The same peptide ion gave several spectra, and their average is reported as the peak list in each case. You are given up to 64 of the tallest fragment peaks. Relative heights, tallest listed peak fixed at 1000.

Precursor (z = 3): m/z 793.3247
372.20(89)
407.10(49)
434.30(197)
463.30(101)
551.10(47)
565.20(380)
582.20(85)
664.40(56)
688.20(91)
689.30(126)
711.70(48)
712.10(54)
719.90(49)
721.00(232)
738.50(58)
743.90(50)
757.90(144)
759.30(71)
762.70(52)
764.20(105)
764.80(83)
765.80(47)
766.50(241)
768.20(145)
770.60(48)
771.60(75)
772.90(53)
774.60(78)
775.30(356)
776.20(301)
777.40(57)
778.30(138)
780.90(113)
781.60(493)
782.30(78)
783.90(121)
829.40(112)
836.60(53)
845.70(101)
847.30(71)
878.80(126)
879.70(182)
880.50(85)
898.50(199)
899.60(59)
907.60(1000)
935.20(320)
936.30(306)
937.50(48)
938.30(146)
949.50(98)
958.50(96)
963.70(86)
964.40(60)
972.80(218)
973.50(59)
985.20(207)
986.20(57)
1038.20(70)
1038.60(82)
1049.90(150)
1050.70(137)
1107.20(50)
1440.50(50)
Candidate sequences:
1) Q[Gln->pyro-Glu]HVDPEGTGGSDNYC[Carbamidomethyl]NVMMQR, 99%
Chemical formula: C95H144N30O36S3 | Calculated monoisotopic mass: 2376.9522 Da | Bonds covered: 11 of 20 | From protein: Ribonuclease 4 (Rnase4, O55004)
Peak labels: {"y3 +MQR": 434.30, "y4 +M": 565.20, "y5 +V": 664.40, "y6 +N": 778.30, "y7 +C[Carbamidomethyl]": 938.30, "y8++ +Y": 551.10, "y13++": 766.50, "y15++ +GT": 845.70, "y17++ +PE": 958.50, "b4": 463.30, "b6 +PE": 689.30, "b8 +GT": 847.30, "b12++": 582.20, "b14 +NY": 1440.50, "b14++": 721.00, "b17++ +C[Carbamidomethyl]NV": 907.60, "b18++ +M": 972.80, "b19++ +M": 1038.60, "y17-H2O++": 949.50, "b8-H2O": 829.40, "b14-H2O++": 711.70, "b17-H2O++": 898.50}

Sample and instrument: The sample originates from Rattus norvegicus. The peptide ions were fragmented by CID. Fragment tolerance: 0.5 m/z.